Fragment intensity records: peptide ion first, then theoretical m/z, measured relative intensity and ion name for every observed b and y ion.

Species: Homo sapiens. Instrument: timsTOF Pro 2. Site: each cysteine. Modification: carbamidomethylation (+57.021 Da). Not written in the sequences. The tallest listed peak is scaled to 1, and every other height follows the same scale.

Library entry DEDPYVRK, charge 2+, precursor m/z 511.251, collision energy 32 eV
> 662.398 / 1.00 "y(5)"
> 245.077 / 0.63 "b(2)"
> 906.468 / 0.62 "y(7)"
> 777.425 / 0.47 "y(6)"
> 565.346 / 0.45 "y(4)"
> 719.288 / 0.10 "b(6)"

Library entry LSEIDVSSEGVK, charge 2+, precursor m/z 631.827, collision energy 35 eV
> 606.309 / 1.00 "y(6)"
> 820.405 / 0.99 "y(8)"
> 705.378 / 0.68 "y(7)"
> 933.489 / 0.60 "y(9)"
> 558.277 / 0.49 "b(5)"
> 1062.531 / 0.46 "y(10)"
> 330.166 / 0.40 "b(3)"
> 303.203 / 0.34 "y(3)"
> 432.245 / 0.34 "y(4)"
> 519.277 / 0.13 "y(5)"
> 1149.563 / 0.11 "y(11)"
> 443.250 / 0.09 "b(4)"
> 201.123 / 0.08 "b(2)"

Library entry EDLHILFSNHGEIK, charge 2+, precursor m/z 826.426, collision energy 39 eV
> 260.197 / 1.00 "y(2)"
> 495.220 / 0.61 "b(4)"
> 608.304 / 0.57 "b(5)"
> 721.388 / 0.46 "b(6)"
> 1044.547 / 0.45 "y(9)"
> 955.488 / 0.33 "b(8)"
> 1157.631 / 0.33 "y(10)"
> 868.456 / 0.20 "b(7)"
> 931.463 / 0.20 "y(8)"
> 784.395 / 0.19 "y(7)"
> 697.363 / 0.06 "y(6)"

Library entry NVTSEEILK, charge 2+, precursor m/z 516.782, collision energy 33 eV
> 819.446 / 1.00 "y(7)"
> 718.398 / 0.60 "y(6)"
> 373.281 / 0.48 "y(3)"
> 502.324 / 0.34 "y(4)"
> 773.368 / 0.34 "b(7)"
> 631.366 / 0.21 "y(5)"
> 918.514 / 0.15 "y(8)"